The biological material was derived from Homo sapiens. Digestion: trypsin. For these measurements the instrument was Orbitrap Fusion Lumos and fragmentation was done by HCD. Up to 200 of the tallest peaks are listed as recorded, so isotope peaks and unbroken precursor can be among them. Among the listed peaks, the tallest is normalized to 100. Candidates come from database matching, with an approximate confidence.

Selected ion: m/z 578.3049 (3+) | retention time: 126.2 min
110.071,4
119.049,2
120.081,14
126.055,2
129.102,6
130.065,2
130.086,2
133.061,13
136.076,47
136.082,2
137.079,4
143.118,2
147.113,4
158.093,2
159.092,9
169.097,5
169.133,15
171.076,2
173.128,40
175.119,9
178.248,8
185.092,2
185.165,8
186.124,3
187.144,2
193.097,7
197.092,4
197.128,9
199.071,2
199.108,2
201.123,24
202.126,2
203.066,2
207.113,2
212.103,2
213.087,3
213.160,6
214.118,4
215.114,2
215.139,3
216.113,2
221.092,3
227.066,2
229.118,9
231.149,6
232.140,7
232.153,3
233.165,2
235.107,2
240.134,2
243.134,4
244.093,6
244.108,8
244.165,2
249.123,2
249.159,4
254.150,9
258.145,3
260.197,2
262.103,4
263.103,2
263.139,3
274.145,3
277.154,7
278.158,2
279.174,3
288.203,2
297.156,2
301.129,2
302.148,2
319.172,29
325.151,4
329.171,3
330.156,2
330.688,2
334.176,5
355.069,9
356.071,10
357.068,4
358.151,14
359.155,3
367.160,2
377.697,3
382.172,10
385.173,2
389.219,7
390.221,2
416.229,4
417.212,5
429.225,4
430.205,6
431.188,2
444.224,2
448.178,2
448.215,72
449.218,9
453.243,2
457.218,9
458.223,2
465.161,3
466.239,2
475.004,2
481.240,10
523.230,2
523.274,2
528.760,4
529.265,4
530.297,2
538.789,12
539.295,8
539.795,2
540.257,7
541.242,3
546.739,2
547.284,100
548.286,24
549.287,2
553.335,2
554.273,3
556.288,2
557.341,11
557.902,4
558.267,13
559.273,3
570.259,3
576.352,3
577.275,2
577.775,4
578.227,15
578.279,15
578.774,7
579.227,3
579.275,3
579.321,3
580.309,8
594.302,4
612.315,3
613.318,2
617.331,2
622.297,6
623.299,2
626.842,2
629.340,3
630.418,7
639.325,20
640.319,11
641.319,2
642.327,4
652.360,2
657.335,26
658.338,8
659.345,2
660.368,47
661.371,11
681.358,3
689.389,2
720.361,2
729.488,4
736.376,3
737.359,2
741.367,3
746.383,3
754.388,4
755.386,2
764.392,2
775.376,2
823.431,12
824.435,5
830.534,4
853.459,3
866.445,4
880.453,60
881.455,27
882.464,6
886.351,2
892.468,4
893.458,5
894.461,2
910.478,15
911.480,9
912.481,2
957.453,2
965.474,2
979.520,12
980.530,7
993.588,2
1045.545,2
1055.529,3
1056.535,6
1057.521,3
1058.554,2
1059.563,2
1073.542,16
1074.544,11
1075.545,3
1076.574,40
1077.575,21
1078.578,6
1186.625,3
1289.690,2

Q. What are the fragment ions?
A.
ion	m/z
imm Y	136.076
imm Y M+1	137.079
y1-NH3+	158.093
imm W	159.092
internal VP-CO	169.133
a2+	173.128
y1+	175.119
internal LV-CO	185.165
internal NV-CO	186.124
internal GY-CO	193.097
internal VP	197.128
b2+	201.123
b2+ M+1	202.126
internal LV	213.160
internal NV	214.118
y2-NH3+	215.114
internal GW-CO	216.113
internal GY	221.092
internal VE	229.118
y2+	232.140
b3-H2O+	240.134
internal GW	244.108
internal YL-CO	249.159
internal PVG	254.150
b3+	258.145
y5++	274.145
internal YL	277.154
internal YL M+1	278.158
internal WN	301.129
y3-NH3+	302.148
y3+	319.172
y6++	330.688
internal GYL	334.176
internal GWN	358.151
internal GWN M+1	359.155
a4+	416.229
internal PVGY	417.212
y4-H2O+	430.205
y4-NH3+	431.188
b4+	444.224
y4+	448.215
y4+ M+1	449.218
internal VGWN	457.218
internal VGWN M+1	458.223
internal PVGYL	530.297
y10++	538.789
y10++ M+1	539.295
y10++ M+2	539.795
b5-H2O+	540.257
b5-NH3+	541.242
y5+	547.284
y5+ M+1	548.286
y5+ M+2	549.287
b5+	558.267
b5+ M+1	559.273
a6+	629.340
b6-H2O+	639.325
b6+	657.335
b6+ M+1	658.338
b6+ M+2	659.345
y6+	660.368
y6+ M+1	661.371
b7-H2O+	736.376
b7-NH3+	737.359
b7+	754.388
b7+ M+1	755.386
y7+	823.431
y7+ M+1	824.435
b8+	853.459
y8+	880.453
y8+ M+1	881.455
y8+ M+2	882.464
b9-H2O+	892.468
b9-NH3+	893.458
b9-NH3+ M+1	894.461
b9+	910.478
b9+ M+1	911.480
b9+ M+2	912.481
y9+	979.520
y9+ M+1	980.530
a10+	1045.545
b10-H2O+	1055.529
y10-H2O+	1058.554
y10-H2O+ M+1	1059.563
b10+	1073.542
b10+ M+1	1074.544
b10+ M+2	1075.545
y10+	1076.574
y10+ M+1	1077.575
y10+ M+2	1078.578
b11+	1186.625
y12+	1289.690

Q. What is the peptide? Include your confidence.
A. TVGWNVPVGYLVESGR
P(correct): 99%
Other contenders: none found

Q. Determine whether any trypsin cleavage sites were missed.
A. None present.

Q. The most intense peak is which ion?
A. m/z 547.284 represents y5+, namely the last 5 residues (VESGR), charge 1+.

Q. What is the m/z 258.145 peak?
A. That peak, m/z 258.145, is b3+: the first 3 residues (TVG), charge 1+.

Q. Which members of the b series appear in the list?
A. b2, b3, b4, b5, b6, b7, b8, b9, b10 and b11.